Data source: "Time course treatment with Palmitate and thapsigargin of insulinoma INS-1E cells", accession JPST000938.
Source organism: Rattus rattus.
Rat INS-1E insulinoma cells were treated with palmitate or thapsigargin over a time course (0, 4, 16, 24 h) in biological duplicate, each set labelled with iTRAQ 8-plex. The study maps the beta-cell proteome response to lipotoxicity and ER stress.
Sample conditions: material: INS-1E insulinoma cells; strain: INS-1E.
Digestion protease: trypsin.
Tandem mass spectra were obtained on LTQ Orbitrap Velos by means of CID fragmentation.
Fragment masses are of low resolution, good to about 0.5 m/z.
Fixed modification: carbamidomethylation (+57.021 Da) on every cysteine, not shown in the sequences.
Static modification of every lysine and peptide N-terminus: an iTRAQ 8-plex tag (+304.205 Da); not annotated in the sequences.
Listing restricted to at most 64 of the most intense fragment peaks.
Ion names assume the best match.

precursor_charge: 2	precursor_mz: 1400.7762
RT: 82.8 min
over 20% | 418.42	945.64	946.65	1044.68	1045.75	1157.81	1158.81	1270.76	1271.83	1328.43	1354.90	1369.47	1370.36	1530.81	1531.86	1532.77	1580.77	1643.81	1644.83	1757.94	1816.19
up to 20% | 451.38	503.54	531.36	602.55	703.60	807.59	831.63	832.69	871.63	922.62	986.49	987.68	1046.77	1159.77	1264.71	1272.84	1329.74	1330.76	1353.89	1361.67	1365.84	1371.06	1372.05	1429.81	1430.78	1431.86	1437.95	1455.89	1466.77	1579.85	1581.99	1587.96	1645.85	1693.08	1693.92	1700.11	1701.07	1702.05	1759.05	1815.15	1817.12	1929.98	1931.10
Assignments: 451.38 -> y1 +K, 871.63 -> y4 +M[Oxidation]CL, 986.49 -> y5 +D, 1271.83 -> y8 +GID, 1328.43 -> y9 +G, 1429.81 -> y10 +T, 1530.81 -> y11 +T, 1643.81 -> y12 +L, 418.42 -> b1 +I, 531.36 -> b2 +L, 602.55 -> b3 +A, 703.60 -> b4 +T, 831.63 -> b6 +GA, 945.64 -> b7 +N, 1044.68 -> b8 +V, 1157.81 -> b9 +I, 1270.76 -> b10 +L, 1372.05 -> b11 +T, 1700.11 -> b15, 1815.15 -> b16 +D, 1929.98 -> b17 +D, 1353.89 -> b11-H2O, 1354.90 -> b11-NH3, 1455.89 -> b12-NH3, 503.54 -> a2, 1158.81 -> b9 iso1, 1272.84 -> y8 iso1, 1430.78 -> y10 iso1, 1531.86 -> y11 iso1, 1701.07 -> b15 iso1, 1931.10 -> b17 iso1
Assignment: ILATGANVILTTGGIDDM[Oxidation]CLK
Chance of being right: 99%
Could also be: none in contention
Modified residues: oxidation on M18; Molecular formula: C107[13C]14H210N30[15N]2O38S2; Monoisotopic mass: 2799.5336 Da; Precursor mass error: +1.5 ppm; Intensity explained: 51%